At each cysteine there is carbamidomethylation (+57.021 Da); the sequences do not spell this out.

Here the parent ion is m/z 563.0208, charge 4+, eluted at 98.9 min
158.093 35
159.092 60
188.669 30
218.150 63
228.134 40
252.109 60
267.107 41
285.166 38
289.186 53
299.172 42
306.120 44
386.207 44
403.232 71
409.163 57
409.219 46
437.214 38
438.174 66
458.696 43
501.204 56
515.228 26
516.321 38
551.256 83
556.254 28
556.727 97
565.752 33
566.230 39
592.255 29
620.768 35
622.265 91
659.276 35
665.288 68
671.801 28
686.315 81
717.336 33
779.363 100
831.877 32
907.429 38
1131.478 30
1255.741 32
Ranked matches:
1. LGEHNIDVLEGNEQFINAAK plus a calcium ion in place of two protons (+37.947 Da), site not determined 0.90
Source protein: Trypsin (P00761)
Species: Sus scrofa
Observed mass: 2248.054 Da
Interpreted peaks: 551.256 [b5], 403.232 [y4], 665.288 [b12^2], 438.174 [internal GEHN], 218.150 [y2], 409.163 [b7^2], 289.186 [y3], 409.219 [a4], 386.207 [y4-NH3], 458.696 [b8^2], 299.172 [internal INA], 516.321 [y5], 437.214 [b4], 515.228 [b9^2]

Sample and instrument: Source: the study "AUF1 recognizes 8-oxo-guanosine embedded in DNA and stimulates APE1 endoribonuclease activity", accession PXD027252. Organism: Homo sapiens. Sample details: treatment: bait: dsDNA with 8-oxo-riboG. Digested with trypsin. Mass spectrometer: Q Exactive. Fragmentation method: HCD.